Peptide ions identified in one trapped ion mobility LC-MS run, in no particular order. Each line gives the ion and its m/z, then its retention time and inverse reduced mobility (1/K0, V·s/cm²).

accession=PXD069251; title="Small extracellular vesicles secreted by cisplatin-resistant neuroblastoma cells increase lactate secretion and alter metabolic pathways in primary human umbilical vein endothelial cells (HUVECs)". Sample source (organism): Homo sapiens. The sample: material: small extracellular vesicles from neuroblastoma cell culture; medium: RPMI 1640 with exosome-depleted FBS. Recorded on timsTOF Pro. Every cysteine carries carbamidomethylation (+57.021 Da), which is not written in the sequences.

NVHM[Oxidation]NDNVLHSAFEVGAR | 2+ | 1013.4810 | 23.9 min | 1.165
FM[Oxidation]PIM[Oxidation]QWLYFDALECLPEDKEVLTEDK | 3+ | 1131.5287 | 56.7 min | 1.097
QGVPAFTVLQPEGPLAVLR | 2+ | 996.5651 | 54.3 min | 1.174
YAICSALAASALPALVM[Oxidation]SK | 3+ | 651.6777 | 48.1 min | 0.994
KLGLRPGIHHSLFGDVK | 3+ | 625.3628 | 20.2 min | 0.855
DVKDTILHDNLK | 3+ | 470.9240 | 22.6 min | 0.826
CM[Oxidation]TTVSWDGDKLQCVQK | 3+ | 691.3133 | 23.8 min | 0.938
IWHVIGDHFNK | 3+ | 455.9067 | 22.4 min | 0.766
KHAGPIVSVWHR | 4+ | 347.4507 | 13.5 min | 0.713
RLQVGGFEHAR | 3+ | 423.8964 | 12.7 min | 0.751
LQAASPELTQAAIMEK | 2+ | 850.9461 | 31.7 min | 1.101
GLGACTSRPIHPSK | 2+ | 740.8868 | 9.8 min | 1.031
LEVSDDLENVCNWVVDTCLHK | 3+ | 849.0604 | 49.3 min | 1.020
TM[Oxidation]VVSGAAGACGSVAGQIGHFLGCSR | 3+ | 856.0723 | 38.9 min | 1.122
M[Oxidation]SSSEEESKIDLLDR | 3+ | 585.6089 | 23.7 min | 0.874
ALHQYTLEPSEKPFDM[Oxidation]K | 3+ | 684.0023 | 22.4 min | 0.950
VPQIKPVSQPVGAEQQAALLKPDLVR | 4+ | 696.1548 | 34.3 min | 0.996
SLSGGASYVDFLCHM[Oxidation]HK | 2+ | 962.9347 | 29.3 min | 1.224
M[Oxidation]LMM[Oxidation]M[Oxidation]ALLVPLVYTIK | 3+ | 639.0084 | 53.4 min | 0.918
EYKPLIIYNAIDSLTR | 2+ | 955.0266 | 48.0 min | 1.174